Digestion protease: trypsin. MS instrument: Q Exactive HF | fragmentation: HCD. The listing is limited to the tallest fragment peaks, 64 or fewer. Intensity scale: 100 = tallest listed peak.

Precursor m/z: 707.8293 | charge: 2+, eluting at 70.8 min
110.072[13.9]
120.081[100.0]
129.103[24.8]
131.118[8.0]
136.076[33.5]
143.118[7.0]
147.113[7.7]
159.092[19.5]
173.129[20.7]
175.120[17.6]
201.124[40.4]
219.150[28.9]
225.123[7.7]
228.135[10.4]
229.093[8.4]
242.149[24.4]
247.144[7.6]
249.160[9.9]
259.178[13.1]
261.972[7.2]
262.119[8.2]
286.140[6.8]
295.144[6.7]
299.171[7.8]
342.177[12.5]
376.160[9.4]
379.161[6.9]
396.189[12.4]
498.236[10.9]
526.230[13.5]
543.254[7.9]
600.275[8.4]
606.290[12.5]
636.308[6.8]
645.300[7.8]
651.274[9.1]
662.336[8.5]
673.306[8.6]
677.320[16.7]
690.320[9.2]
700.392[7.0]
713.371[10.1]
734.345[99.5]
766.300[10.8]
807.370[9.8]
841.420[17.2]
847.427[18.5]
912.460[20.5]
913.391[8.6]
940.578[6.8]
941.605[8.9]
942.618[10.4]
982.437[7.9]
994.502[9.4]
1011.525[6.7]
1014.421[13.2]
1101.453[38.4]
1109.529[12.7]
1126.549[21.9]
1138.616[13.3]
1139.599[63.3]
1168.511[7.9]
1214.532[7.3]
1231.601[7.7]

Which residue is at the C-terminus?
Arginine (R)

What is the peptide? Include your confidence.
SLISTFDEMSER (high)

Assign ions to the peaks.
120.081 [imm(F)]; 173.129 [a2]; 175.120 [y1]; 201.124 [b2]; 651.274 [y5]; 766.300 [y6]; 1014.421 [y8]; 1101.453 [y9]; 1214.532 [y10]

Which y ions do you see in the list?
y1, y5, y6, y8, y9 and y10.

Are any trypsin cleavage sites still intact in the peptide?
No missed cleavages.

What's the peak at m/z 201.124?
Assignment for m/z 201.124: b2, i.e. the first 2 residues (SL), charge 1+.